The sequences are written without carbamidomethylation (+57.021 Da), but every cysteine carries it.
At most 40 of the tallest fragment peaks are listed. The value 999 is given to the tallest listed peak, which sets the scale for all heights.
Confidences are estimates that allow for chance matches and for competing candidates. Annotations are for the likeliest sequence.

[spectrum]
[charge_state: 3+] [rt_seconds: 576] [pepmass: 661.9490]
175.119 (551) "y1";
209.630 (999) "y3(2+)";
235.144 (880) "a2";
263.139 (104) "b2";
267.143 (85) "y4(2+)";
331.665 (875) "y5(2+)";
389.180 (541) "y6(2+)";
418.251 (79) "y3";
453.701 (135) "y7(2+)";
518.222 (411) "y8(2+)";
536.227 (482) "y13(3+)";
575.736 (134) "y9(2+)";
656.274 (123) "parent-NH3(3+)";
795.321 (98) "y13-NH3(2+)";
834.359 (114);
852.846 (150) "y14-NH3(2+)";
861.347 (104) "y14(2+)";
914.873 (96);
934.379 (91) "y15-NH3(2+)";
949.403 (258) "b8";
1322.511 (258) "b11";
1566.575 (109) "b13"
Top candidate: VYDQGRDDEEDEDSRR
Estimated confidence: 99%
Other possibilities: none found
Modified residues: none | Elemental formula: C77H118N26O36 | Theoretical neutral mass: 1982.8202 Da | Explained intensity: 97% | Protein: DNA topoisomerase 1 (topA, A1AZS7) | Protein positions: 415-430 | Protein's organism: Paracoccus denitrificans | Neutral mass: 1982.825 Da

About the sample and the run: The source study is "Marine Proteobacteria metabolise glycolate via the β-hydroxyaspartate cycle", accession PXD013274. The sample is from Paracoccus denitrificans PD1222. Conditions of this sample: strain: PD1222; material: cells; time: mid-exponential phase; extract: SDS lysate, tryptic peptides (SP3). Proteolytic enzyme: trypsin. Instrument | Q Exactive.